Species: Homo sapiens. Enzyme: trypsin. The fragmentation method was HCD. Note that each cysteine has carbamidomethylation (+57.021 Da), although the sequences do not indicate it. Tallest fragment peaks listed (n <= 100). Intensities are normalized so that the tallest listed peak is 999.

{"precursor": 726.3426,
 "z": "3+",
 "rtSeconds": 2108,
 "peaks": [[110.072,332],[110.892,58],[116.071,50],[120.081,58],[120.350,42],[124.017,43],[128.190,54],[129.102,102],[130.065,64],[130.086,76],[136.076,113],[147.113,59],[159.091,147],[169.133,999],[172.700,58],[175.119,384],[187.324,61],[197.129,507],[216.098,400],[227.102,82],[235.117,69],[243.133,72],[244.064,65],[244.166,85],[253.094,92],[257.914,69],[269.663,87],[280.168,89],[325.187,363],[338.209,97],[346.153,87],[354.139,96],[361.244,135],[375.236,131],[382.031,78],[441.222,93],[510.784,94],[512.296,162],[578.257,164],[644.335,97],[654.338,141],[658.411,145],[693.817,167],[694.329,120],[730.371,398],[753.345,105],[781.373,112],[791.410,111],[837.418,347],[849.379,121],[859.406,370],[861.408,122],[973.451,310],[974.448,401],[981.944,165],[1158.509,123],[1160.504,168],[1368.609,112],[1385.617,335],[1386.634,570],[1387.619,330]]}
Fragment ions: 175.119 (y1), 375.236 (y3), 512.296 (y4), 730.371 (y6), 859.406 (y7), 974.448 (y8), 1160.504 (y9), 1386.634 (y11), 693.817 (y11^2), 197.129 (b2), 325.187 (b3), 654.338 (b6), 791.410 (b7), 1368.609 (y11-H2O), 753.345 (y12-H2O^2), 981.944 (y16-H2O^2), 169.133 (a2), 227.102 (int PE), 354.139 (int SEH), 110.072 (immonium H), 159.091 (immonium W)
Leading candidate: PVQLSEHPEWN[Deamidated]ESMHSLR, secure, 99%
Molecular formula: C94H141N27O31S
Monoisotopic mass: 2176.0008 Da
Bonds covered: 11 of 17
Source protein: Soluble calcium-activated nucleotidase 1 (CANT1, Q8WVQ1)
Location: 2-19
Species: Homo sapiens
Order taken from the database: P1-V2, L4-E6, P8-E9, S13-M14, S16-L17